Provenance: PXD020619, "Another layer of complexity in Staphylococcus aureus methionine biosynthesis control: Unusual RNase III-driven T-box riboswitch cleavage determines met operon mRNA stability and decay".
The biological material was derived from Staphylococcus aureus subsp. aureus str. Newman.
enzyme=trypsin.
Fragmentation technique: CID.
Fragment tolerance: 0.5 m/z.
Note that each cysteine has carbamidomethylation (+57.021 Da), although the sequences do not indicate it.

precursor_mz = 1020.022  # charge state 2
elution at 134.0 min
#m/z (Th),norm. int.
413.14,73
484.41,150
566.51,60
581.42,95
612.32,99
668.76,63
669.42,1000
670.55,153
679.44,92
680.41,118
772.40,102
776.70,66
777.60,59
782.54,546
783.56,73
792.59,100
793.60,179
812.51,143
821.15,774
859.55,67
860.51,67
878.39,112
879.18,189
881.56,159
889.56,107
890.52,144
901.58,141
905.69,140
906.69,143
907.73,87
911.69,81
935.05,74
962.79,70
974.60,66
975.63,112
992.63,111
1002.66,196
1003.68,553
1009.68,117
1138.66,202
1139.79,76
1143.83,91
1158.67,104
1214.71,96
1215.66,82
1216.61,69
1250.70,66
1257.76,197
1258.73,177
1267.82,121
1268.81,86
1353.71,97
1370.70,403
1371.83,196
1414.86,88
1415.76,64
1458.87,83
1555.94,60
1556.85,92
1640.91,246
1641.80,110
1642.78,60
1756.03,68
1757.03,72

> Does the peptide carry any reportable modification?
Yes. Mods: a heavy SILAC label on R18.

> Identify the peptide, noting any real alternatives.
* GLLDPEFEEQVIGQAEVR[Label:13C(6)15N(4)] (confidence 99%)

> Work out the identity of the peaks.
y6+ 669.42, y14++ 821.15, y7+ 782.54, b12+ 1370.70, y14+ 1640.91, y10+ 1138.66, b11+ 1257.76, b12+ isotope 1371.83, b11+ isotope 1258.73, y8+ 881.56, y6+ isotope 670.55, y4+ 484.41, b8+ 901.58, y11+ 1267.82, y9+ 1009.68, y9-NH3+ 992.63, y14+ isotope 1641.80, b10+ 1158.67, b7+ 772.40, y5+ 612.32, b12-NH3+ 1353.71, y12+ 1414.86, y11+ isotope 1268.81, y10+ isotope 1139.79, y16++ 935.05, y7+ isotope 783.56, y11-NH3+ 1250.70, y12+ isotope 1415.76, b14+ 1555.94

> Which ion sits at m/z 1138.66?
The identity of the m/z 1138.66 peak is y10+: the last 10 residues (EQVIGQAEVR), charge 1+.